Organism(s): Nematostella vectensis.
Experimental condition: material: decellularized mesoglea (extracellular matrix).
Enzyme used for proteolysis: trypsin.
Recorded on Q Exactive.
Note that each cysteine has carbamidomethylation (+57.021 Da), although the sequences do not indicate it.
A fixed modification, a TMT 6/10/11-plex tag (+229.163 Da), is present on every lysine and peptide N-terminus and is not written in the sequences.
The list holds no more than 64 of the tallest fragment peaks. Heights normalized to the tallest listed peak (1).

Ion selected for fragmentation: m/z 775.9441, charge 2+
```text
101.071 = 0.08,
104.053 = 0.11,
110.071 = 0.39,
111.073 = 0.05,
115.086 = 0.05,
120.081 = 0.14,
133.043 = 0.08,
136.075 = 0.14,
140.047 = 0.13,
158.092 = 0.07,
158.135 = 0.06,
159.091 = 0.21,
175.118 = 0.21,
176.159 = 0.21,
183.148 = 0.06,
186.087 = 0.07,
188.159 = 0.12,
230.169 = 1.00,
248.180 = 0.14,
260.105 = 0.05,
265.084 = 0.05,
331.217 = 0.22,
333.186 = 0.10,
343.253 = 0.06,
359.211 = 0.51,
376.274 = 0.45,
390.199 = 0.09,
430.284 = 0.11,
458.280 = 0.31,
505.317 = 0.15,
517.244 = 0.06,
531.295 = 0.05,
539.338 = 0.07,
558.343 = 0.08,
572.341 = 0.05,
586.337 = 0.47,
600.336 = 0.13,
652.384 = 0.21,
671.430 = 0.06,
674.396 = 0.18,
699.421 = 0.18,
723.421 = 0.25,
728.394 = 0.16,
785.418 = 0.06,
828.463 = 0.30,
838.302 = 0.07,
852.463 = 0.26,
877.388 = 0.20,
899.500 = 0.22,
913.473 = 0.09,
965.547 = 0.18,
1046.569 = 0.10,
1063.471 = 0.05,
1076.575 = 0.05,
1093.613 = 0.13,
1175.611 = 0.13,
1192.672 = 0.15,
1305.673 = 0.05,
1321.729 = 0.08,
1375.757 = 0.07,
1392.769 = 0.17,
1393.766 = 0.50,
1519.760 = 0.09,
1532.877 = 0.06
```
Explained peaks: 376.274 y1, 505.317 y2, 652.384 y3, 723.421 y4, 852.463 y5, 965.547 y6, 1093.613 y7, 1192.672 y8, 359.211 b1, 458.280 b2, 586.337 b3, 699.421 b4, 828.463 b5, 899.500 b6, 1046.569 b7, 1175.611 b8, 1076.575 y7-NH3, 331.217 a1, 430.284 a2, 558.343 a3, 671.430 a4, 101.071 imm(Q), 120.081 imm(F), 230.169 intact tag
Suggested sequence: EVQIEAFEK
Posterior probability: 99%
Mods: only the fixed ones
Chemical formula: C65[13C]8H117N13[15N]2O21
Monoisotopic mass: 1549.8758 Da
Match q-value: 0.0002
Observed mass: 1549.874 Da
Residues whose order the peaks leave open: none